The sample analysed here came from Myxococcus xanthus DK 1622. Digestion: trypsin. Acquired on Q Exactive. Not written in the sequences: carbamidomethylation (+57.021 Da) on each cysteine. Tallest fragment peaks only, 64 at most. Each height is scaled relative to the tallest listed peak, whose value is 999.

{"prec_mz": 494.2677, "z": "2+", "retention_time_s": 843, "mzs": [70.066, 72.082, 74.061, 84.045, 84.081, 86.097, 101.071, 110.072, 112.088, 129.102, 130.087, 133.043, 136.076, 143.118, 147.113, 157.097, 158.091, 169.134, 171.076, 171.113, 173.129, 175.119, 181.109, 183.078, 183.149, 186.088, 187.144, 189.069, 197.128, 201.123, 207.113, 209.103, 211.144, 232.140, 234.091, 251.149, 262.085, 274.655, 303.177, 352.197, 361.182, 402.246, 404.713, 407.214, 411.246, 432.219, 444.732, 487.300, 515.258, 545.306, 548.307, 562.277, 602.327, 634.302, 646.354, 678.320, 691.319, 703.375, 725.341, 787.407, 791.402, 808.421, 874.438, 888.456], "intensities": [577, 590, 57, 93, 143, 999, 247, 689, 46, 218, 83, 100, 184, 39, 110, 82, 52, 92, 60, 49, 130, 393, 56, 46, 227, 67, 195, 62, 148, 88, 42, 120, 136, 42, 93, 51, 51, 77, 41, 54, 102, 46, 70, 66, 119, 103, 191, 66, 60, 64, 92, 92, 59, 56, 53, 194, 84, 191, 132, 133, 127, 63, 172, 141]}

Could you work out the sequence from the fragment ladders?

The 2+ precursor ion, m/z 494.2677, has neutral mass 986.521 Da.

y series from the C-terminal end, starting value H2O + H+ (19.018):
y1 175.119: +156.101 = R
y(n) 361.182: +186.063 = tentatively W, or A + D, or E + G, order unknown
y(n) 432.219: +71.037 = A
y(n) 545.306: +113.087 = L/I
y(n) 646.354: +101.048 = T
y(n) 703.375: +57.021 = G
y(n) 888.456: +185.081 = tentatively A + N, or G + Q, order unknown
Last y ion to MH+: 99.07 = V

Partial sequence: V<gap 185.081>GTLA<gap 186.063>R. Mass does not tell L from I, so L stands for either.

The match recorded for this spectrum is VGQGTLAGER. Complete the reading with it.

GQ accounts for the 185.081 gap (calc. 185.080).
GE accounts for the 186.063 gap (calc. 186.064).
The peptide's calculated mass is 986.515 Da.

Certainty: high
Also possible: VPLYGSSHK (very low)
Annotation (first sequence): 72.08 [V immonium] | 74.06 [T immonium] | 84.05 [E-18 immonium] | 86.10 [L/I immonium] | 101.07 [Q immonium] | 112.09 [R-17 immonium] | 129.10 [a2] | 157.10 [b2] | 158.09 [y1-17] | 175.12 [y1] | 361.18 [y3] | 407.21 [y8-18^2] | 432.22 [y4] | 444.73 [y9^2] | 545.31 [y5] | 646.35 [y6] | 703.38 [y7] | 888.46 [y9]
Another precursor seems to contribute: ISGQDQALR [z=2] - 201.12 [b2] | 487.30 [y4] | 602.33 [y5] | 787.41 [y7] | 874.44 [y8]